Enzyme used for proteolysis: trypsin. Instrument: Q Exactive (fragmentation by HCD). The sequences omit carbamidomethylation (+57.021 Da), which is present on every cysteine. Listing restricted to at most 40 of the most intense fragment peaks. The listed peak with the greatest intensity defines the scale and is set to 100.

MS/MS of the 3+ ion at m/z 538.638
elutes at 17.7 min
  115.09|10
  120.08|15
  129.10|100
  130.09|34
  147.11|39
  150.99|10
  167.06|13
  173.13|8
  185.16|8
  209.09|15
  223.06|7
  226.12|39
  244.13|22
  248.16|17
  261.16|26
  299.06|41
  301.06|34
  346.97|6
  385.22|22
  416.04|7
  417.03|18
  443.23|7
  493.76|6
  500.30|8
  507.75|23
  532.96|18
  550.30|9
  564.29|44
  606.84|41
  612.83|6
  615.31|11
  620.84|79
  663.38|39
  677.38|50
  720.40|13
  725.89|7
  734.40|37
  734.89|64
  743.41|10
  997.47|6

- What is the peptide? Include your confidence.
  RLDTENRELLLNK
Estimated confidence: 0.99

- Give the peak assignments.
  147.11  y1
261.16  y2
500.30  y8++
385.22  b3
615.31  b5
443.23  b7++
507.75  b8++
564.29  b9++
620.84  b10++
677.38  b11++
734.40  b12++
129.10  y1-H2O
130.09  y1-NH3
244.13  y2-NH3
606.84  y10-NH3++
720.40  y12-H2O++
997.47  b8-NH3
725.89  b12-NH3++
532.96  precursor-NH3+++
734.89  b12++ 13C

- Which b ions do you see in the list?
  b3, b5, b7, b8, b9, b10, b11 and b12.

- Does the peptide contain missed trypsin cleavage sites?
  2 missed, following R1 and R7.